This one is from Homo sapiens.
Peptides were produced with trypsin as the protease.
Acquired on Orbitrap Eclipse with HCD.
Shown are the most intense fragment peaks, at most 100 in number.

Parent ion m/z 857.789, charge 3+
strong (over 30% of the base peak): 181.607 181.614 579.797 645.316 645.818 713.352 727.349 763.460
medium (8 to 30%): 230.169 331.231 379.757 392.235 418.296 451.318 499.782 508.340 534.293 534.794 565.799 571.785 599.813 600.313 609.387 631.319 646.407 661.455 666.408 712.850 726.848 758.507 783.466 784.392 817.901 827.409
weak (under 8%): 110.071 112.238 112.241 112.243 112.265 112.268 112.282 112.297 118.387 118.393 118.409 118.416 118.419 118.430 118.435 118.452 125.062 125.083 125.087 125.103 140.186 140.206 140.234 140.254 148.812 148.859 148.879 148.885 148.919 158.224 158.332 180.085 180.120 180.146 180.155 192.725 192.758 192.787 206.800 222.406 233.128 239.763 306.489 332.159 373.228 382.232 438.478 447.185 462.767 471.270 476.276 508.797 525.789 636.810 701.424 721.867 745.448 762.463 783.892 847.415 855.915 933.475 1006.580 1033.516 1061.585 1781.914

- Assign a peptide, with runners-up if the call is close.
  [TMTpro]-LLDHTGGC[Carbamidomethyl]MYISGVPGTGK[TMTpro] (confident)

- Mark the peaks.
  763.460 y5+, 579.797 b8++, 645.818 b9++ isotope, 645.316 b9++, 451.318 y1+, 726.848 b10++, 646.407 b3+, 508.340 y2+, 666.408 y4+, 609.387 y3+, 817.901 b12-H2O++, 499.782 b7++, 418.296 b1+, 392.235 b4++, 783.466 b4+, 382.232 y5++, 1006.580 y8+, 110.071 immonium H, 471.270 b6++, 373.228 y5-H2O++, 745.448 y5-H2O+

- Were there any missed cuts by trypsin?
  No missed sites.

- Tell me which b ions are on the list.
  b1, b3, b4, b6, b7, b8, b9 and b10.